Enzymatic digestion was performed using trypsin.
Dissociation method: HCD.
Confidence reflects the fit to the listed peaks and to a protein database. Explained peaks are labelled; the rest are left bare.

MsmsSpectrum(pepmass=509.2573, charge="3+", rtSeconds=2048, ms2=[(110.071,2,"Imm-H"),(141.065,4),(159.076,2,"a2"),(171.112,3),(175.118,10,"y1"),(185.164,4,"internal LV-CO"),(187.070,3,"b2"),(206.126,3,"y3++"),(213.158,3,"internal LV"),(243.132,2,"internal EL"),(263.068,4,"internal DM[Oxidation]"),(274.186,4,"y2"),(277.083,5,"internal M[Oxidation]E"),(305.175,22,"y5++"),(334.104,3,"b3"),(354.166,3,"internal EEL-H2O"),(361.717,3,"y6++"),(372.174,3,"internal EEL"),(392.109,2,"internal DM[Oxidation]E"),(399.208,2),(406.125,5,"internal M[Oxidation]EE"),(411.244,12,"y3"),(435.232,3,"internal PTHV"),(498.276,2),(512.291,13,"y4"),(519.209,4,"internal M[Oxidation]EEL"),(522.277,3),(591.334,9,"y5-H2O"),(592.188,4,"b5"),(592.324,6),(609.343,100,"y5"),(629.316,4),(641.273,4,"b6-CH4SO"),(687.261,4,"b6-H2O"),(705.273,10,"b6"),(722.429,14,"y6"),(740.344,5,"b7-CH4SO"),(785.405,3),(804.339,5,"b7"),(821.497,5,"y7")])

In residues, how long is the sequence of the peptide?
13 amino acid residues.

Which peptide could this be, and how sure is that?
ADM[Oxidation]EELVIPTHVR (confidence 99%)

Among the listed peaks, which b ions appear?
b2, b3, b5, b6 and b7.

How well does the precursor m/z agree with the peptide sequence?
Calculation gives m/z 509.2608, hence an error of -6.9 ppm.

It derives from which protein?
Left-right determination factor 1 (LEFTY1, O75610), residues 46 to 58.